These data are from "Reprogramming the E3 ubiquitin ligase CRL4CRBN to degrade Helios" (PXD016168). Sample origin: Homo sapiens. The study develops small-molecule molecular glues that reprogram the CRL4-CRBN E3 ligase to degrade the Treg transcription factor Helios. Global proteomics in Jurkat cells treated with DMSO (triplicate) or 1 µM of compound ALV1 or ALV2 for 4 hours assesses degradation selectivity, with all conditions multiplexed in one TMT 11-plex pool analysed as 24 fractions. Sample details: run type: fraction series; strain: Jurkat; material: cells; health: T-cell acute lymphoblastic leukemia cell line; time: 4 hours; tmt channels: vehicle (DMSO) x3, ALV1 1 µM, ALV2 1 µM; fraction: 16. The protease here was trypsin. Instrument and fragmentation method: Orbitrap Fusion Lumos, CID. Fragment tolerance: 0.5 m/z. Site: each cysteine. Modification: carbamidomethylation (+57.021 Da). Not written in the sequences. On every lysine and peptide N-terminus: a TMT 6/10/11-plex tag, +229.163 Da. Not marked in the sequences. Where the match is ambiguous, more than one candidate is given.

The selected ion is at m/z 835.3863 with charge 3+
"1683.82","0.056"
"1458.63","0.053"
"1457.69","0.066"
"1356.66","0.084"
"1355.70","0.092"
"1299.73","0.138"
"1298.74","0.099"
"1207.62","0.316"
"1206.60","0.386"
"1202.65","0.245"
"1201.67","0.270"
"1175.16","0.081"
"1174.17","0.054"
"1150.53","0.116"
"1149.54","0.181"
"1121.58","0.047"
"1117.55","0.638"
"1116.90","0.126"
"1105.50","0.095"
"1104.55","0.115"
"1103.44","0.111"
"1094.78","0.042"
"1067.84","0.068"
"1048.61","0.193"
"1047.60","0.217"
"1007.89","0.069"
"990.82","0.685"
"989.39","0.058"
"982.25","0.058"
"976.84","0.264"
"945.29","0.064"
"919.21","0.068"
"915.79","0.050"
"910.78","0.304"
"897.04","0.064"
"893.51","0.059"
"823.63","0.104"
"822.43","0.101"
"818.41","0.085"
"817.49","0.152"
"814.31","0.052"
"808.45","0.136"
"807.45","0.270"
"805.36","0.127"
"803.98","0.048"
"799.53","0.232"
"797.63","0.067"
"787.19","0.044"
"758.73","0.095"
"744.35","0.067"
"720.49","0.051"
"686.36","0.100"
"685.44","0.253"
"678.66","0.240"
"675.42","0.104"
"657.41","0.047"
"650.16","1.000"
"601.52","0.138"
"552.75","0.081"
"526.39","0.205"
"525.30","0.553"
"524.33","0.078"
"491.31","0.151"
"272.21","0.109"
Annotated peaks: 272.21 [y2], 491.31 [b3], 524.33 [y10(2+)], 525.30 [y5], 526.39 [y5 13C], 552.75 [y11(2+)], 601.52 [y12(2+)], 650.16 [y13(2+)], 657.41 [b5-H2O], 675.42 [b5], 678.66 [y14(2+)], 685.44 [y6], 686.36 [y6 13C], 720.49 [b13-H2O(2+)], 758.73 [y15(2+)], 787.19 [y16(2+)], 797.63 [b15-H2O(2+)], 805.36 [y7-NH3], 807.45 [a6], 817.49 [b6-H2O], 818.41 [b6-H2O 13C], 822.43 [y7], 893.51 [y8], 910.78 [b17(2+)], 915.79 [y18(2+)], 989.39 [b8], 990.82 [b18(2+)], 1047.60 [y10], 1067.84 [b20(2+)], 1094.78 [y22(2+)], 1104.55 [y11], 1105.50 [y11 13C], 1116.90 [b21(2+)], 1121.58 [a9], 1149.54 [b9], 1150.53 [b9 13C], 1201.67 [y12], 1202.65 [y12 13C], 1206.60 [b10], 1207.62 [b10 13C], 1298.74 [y13], 1355.70 [y14], 1356.66 [y14 13C], 1457.69 [b13], 1458.63 [b13 13C]
Candidate: SSSPSCPGCGPPGPGAHCPGVPR, 0.99
Calculated mass: 2503.1358 Da; Bond coverage: 16 of 22; Species: Homo sapiens; Measured neutral mass: 2503.137 Da